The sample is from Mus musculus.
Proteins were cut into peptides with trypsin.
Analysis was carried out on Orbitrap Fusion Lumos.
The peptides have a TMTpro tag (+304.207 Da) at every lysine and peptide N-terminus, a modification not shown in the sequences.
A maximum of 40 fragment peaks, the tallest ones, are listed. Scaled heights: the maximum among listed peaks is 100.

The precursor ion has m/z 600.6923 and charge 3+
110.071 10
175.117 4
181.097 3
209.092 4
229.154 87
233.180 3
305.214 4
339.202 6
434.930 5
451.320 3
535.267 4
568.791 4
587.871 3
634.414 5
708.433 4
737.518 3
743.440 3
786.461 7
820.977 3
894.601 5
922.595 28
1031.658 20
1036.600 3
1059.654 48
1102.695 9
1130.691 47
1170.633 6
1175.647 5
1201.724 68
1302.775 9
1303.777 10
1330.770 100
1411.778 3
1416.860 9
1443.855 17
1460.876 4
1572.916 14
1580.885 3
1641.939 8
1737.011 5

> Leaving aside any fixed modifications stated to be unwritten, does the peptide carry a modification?
No, nothing to report.

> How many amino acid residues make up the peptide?
A total of 11 residues.

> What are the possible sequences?
KGQHAAEIQPL, probability 0.99

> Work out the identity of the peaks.
H immonium at 110.071, y2 at 229.154, whole tag at 305.214, y3-H2O at 339.202, b1 at 737.518, b9^2+ at 786.461, a3 at 894.601, b3 at 922.595, a4 at 1031.658, b4 at 1059.654, a5 at 1102.695, b5 at 1130.691, b6 at 1201.724, a7 at 1302.775, a7 M+1 at 1303.777, b7 at 1330.770, b8 at 1443.855

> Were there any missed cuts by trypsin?
1 (after K1).

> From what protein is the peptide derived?
Myoglobin (Mb, P04247), residues 80 to 90.